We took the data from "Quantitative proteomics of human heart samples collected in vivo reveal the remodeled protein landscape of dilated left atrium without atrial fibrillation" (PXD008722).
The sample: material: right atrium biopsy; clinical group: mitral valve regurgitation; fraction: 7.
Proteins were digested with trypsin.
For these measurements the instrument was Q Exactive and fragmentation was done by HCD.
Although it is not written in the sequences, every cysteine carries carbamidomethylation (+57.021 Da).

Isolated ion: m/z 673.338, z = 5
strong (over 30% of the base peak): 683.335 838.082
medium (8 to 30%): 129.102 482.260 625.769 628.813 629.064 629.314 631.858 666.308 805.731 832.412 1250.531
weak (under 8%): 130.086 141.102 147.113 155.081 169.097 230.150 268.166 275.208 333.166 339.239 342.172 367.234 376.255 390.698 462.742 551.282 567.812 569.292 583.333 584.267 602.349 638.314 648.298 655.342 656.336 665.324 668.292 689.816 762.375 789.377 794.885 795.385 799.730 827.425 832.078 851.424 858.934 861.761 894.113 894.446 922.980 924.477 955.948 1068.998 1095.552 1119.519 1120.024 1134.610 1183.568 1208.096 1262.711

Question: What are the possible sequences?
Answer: PGLVDSNPAPPESQEKKPLKPCCACPETKK
Assignment confidence: very high, 99%

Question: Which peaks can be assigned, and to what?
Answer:
ion	m/z
y1	147.11
y2	275.21
y3	376.26
y5	602.35
y6	762.38
y10	1250.53
y10(2+)	625.77
y11(2+)	689.82
y13(2+)	794.89
y14(2+)	858.93
y15(2+)	922.98
y20(2+)	1208.10
y20(3+)	805.73
y21(3+)	838.08
y22(3+)	861.76
y23(3+)	894.11
b2	155.08
b3	268.17
b4	367.23
b5	482.26
b6	569.29
b7	683.34
b9	851.42
y1-18	129.10
y1-17	130.09
b6-18	551.28
b7-18	665.32
b7-17	666.31
a4	339.24
a7	655.34
int PA-28	141.10
int PA	169.10
int TK	230.15
int PPESQE	668.29
y13(2+) isotope	795.39
y23(3+) isotope	894.45

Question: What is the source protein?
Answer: Cytochrome c oxidase copper chaperone (COX17, Q14061), residues 2 to 31.

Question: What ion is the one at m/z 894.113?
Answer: The ion at m/z 894.113 is y23(3+), corresponding to the last 23 residues (PAPPESQEKKPLKPCCACPETKK), charge 3+.

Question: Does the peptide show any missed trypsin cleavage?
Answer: Missed cleavage count: 2; located after K16 and K29.

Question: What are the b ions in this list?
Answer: b2, b3, b4, b5, b6, b7 and b9.